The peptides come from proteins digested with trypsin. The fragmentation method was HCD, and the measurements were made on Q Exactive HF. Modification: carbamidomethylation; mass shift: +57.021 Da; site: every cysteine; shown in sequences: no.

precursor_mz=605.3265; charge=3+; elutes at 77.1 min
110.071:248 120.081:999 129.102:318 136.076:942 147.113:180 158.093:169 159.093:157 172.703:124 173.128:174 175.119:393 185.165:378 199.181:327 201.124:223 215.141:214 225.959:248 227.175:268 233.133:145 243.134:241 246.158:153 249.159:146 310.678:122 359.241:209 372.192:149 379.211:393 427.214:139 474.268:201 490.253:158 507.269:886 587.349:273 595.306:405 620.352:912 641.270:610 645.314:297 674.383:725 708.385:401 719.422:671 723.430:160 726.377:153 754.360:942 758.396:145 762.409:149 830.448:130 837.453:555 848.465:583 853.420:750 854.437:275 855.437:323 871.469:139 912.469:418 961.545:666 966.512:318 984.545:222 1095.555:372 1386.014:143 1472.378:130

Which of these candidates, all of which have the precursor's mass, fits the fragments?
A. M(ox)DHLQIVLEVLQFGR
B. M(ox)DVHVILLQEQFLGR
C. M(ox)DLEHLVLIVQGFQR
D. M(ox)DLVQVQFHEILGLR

A: M(ox)DHLQIVLEVLQFGR.

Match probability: 99%
Annotation: H immonium = 110.071, F immonium = 120.081, y1-NH3 = 158.093, y1 = 175.119, int(LE-CO) = 215.141, int(LE) = 243.134, y5²⁺ = 310.678, y3 = 379.211, b7²⁺ = 427.214, y4 = 507.269, y10²⁺ = 587.349, y5 = 620.352, b5 = 641.270, y6 = 719.422, b6 = 754.360, y7-H2O = 830.448, y7 = 848.465, b7 = 853.420, y8 = 961.545, b8 = 966.512, b9 = 1095.555